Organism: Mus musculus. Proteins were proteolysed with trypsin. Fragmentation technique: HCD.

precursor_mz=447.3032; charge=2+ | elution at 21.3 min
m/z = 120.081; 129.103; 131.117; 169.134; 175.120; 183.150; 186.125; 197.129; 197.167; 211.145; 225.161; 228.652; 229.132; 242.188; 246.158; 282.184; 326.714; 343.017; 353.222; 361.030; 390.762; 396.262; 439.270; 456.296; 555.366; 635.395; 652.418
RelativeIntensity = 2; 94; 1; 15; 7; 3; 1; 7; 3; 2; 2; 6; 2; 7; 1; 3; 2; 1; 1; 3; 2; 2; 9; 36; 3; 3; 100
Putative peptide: LKPVPIAR
Probability correct: 0.99
PTMs: none
Precursor mass error: +6.7 ppm
Explained intensity: 65%
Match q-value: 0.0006
From protein: Macrophage-capping protein (Capg, P24452)
Organism: Mus musculus
Measured neutral mass: 892.592 Da
Ions assigned:
y1 175.120
y2 246.158
y4 456.296
y4^2 228.652
y5 555.366
y6 652.418
y6^2 326.714
y7^2 390.762
b2 242.188
y2-NH3 229.132
y4-NH3 439.270
y6-NH3 635.395
b2-NH3 225.161
b4-NH3^2 211.145
int(PV-CO) 169.134
int(PV) 197.129
int(PIA) 282.184